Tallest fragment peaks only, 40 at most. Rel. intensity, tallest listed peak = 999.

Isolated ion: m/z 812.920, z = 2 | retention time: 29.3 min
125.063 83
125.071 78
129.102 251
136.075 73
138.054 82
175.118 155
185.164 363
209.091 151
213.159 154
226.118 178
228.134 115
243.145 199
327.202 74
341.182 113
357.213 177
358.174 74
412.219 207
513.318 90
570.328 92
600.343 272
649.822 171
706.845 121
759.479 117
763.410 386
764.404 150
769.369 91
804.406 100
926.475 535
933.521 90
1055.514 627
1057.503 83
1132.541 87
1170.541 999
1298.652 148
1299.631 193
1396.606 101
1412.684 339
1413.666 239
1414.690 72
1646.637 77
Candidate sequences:
1) VINKDEYYSRPLQ - very high
Modified residues: none
Cleavages seen: 9 of 12
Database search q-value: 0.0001
Taxon: Homo sapiens
Measured neutral mass: 1623.825 Da
Termini: one end was not made by the enzyme
Explained peaks: 136.08 = imm(Y); 185.16 = a2; 213.16 = b2; 228.13 = internal-IN; 243.15 = internal-NK; 327.20 = b3; 341.18 = b6-H2O(2+); 357.21 = y3; 358.17 = internal-NKD; 513.32 = y4; 570.33 = b5; 600.34 = y5; 649.82 = y10(2+); 706.85 = y11(2+); 763.41 = y6; 804.41 = prec-NH3(2+); 926.48 = y7; 1055.51 = y8; 1170.54 = y9; 1298.65 = y10; 1412.68 = y11

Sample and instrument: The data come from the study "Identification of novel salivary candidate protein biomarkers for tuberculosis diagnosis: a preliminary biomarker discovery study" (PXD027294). Material from Homo sapiens was analysed. Conditions of this sample: material: saliva. The enzyme used for digestion was trypsin. How were the spectra acquired? On Q Exactive, using HCD.